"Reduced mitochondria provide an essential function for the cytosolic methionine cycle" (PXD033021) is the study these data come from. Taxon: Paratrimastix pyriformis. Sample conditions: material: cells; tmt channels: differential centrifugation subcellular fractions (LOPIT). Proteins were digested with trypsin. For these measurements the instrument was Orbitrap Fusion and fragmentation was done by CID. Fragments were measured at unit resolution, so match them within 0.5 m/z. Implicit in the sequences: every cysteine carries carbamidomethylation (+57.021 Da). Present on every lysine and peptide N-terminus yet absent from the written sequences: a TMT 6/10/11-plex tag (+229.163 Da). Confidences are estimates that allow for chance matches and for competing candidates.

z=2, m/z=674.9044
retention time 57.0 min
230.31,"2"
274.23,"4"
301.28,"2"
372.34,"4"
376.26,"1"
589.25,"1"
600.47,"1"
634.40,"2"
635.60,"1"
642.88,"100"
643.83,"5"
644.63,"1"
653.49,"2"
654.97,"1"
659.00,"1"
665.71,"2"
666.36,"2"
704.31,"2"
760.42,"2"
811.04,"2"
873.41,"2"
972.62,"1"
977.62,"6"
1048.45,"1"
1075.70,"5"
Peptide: M[+15.9949]VLQQQK
Match probability: 0.90
Cleavages seen: 1 of 6; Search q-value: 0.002; Protein match: V-type proton ATPase subunit D 1 (PAPYR_7189, A0ABQ8UDL9); Species: Paratrimastix pyriformis; Neutral mass: 1347.794 Da
Matched peaks:
376.26: y1